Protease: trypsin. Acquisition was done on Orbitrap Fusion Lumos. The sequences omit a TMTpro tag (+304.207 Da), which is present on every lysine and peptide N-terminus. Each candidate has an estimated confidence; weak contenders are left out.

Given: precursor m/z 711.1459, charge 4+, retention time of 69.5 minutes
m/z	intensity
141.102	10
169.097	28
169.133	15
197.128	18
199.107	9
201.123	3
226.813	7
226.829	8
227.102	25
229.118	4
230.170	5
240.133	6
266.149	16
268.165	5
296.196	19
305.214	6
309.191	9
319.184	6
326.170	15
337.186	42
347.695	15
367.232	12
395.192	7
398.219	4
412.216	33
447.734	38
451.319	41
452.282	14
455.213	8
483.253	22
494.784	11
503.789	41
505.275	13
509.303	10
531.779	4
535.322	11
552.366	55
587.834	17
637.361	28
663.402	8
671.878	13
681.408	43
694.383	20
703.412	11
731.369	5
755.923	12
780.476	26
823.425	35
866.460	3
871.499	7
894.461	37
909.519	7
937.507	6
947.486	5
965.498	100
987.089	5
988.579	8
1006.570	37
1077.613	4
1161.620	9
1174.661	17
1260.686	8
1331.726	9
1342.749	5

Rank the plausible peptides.
- FGQGEAAPVVAPAPAPAPEVQ[+0.9840]TK, probability 0.99

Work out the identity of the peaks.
{"internal AP-CO": 141.102, "internal AP": 169.097, "internal PV-CO": 169.133, "internal PV": 197.128, "internal PE-CO": 199.107, "internal EV-CO": 201.123, "internal PE": 227.102, "internal EV": 229.118, "internal AAP": 240.133, "internal PAP": 266.149, "internal APV": 268.165, "internal PVV": 296.196, "whole tag": 305.214, "internal PEV": 326.170, "internal APAP": 337.186, "internal APVV": 367.232, "internal PAPE": 395.192, "y1": 451.319, "b1": 452.282, "internal PEVQ[+0.9840]": 455.213, "y6-H2O++": 494.784, "y6++": 503.789, "internal PAPAPA": 505.275, "b2": 509.303, "internal PVVAPA": 535.322, "y2": 552.366, "y8++": 587.834, "b3": 637.361, "y3-H2O": 663.402, "y10++": 671.878, "y3": 681.408, "b4": 694.383, "y12++": 755.923, "y4": 780.476, "b5": 823.425, "b6": 894.461, "y5": 909.519, "a7": 937.507, "b7-H2O": 947.486, "b7": 965.498, "y6": 1006.570, "y7": 1077.613, "b9": 1161.620, "y8": 1174.661, "b10": 1260.686, "b11": 1331.726, "y10": 1342.749}

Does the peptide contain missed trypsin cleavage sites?
Missed sites: 0.

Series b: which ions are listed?
b1, b2, b3, b4, b5, b6, b7, b9, b10 and b11.

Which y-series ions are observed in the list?
y1, y2, y3, y4, y5, y6, y7, y8, y10 and y12.